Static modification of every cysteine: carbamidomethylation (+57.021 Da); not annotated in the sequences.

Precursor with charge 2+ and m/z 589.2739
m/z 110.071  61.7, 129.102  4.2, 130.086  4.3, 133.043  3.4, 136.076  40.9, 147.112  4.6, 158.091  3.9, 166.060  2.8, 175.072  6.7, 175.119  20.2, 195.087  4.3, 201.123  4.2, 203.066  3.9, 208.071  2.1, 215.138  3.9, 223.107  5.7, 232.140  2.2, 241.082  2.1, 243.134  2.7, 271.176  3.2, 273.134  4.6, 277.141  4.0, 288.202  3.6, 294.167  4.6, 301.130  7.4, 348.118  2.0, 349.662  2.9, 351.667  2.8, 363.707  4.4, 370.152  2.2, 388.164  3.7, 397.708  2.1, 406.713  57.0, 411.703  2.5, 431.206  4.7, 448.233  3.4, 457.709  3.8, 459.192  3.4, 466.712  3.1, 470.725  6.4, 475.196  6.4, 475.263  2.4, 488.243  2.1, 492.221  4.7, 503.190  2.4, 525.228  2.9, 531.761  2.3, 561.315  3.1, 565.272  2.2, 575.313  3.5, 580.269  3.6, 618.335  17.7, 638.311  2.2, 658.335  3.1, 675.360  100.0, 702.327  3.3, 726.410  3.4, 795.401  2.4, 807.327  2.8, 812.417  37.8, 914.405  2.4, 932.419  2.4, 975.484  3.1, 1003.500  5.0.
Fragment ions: [(110.071, "immonium H"), (133.043, "immonium C(cam)"), (136.076, "immonium Y"), (158.091, "y1-17"), (175.072, "a2"), (175.119, "y1"), (195.087, "internal HG"), (203.066, "b2"), (271.176, "y2-17"), (273.134, "internal YH-28"), (288.202, "y2"), (301.130, "internal YH"), (348.118, "b3-18"), (370.152, "internal SYH-18"), (388.164, "internal SYH"), (406.713, "y7(2+)"), (431.206, "y3-17"), (448.233, "y3"), (475.196, "a4"), (488.243, "y8(2+)"), (503.190, "b4"), (531.761, "y9(2+)"), (561.315, "y4"), (580.269, "parent-18(2+)"), (618.335, "y5"), (658.335, "y6-17"), (675.360, "y6"), (795.401, "y7-17"), (812.417, "y7"), (975.484, "y8")]
Candidate: DSYHGGLCLR - 0.99
Modifications: only the fixed ones
Formula: C49H76N16O16S
Precursor error: -1.1 ppm
Intensity explained: 78%
Observed mass: 1176.533 Da
Residues whose order the peaks leave open: none

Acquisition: Conditions of this sample: run type: standard. Dissociation method: HCD. No biological sample was used; the peptides were synthesised.